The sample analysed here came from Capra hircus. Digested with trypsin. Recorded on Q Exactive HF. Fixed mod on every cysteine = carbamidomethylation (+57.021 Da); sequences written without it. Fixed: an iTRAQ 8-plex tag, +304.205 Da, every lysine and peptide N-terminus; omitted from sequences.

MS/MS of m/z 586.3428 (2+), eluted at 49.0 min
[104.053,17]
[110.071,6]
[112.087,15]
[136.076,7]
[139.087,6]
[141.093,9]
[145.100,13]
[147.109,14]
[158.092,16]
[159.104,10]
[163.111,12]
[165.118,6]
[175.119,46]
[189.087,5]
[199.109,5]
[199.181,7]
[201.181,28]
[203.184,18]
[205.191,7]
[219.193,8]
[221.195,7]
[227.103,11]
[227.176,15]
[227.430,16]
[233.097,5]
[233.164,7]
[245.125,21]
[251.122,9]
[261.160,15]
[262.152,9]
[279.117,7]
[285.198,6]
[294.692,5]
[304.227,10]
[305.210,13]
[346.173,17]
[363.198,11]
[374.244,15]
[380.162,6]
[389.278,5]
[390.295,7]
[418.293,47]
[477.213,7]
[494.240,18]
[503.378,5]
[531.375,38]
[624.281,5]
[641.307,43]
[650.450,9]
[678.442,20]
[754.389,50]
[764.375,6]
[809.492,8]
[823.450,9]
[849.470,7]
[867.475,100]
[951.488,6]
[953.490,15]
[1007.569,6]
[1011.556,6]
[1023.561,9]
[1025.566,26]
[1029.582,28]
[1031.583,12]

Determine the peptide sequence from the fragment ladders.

The precursor's neutral mass is 1170.671 Da, given m/z 586.3428 and charge 2+.

The y-ion series, read from the C-terminus, with a start of 19.018 (water plus a proton):
y1 175.119: +156.101 = R
y2 262.152: +87.033 = S
y3 363.198: +101.046 = T
y4 494.240: +131.042 = M
y5 641.307: +147.067 = F
y6 754.389: +113.082 = L/I
Beyond the last y ion, up to the whole peptide (MH+): 417.29 = L/I with the terminal +304.21

b series, read from the N-terminus, starting from a proton (1.007):
b1 418.293: +417.286 = L/I with the terminal +304.21
b2 531.375: +113.082 = L/I
b3 678.442: +147.067 = F
b4 809.492: +131.050 = M
Delta mass, final b ion to full peptide (MH+ minus water): 344.18 = a gap, not read here

Peptide matched to the spectrum: LLFMTSR, computed mass 1170.674 Da. The steps do not tell L from I, so the letters chosen there are not shown by the ladders.

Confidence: firm
Fragment ions: 175.12 = y1 | 262.15 = y2 | 363.20 = y3 | 494.24 = y4 | 641.31 = y5 | 754.39 = y6 | 418.29 = b1 | 531.38 = b2 | 678.44 = b3 | 809.49 = b4 | 158.09 = y1-NH3 | 245.13 = y2-NH3 | 346.17 = y3-NH3 | 477.21 = y4-NH3 | 624.28 = y5-NH3 | 390.30 = a1 | 503.38 = a2 | 650.45 = a3 | 189.09 = int TS | 233.10 = int MT | 233.16 = int LF-CO | 251.12 = int FM-CO | 261.16 = int LF | 279.12 = int FM | 380.16 = int FMT | 104.05 = Imm-M | 112.09 = Imm-R-NH3 | 305.21 = whole tag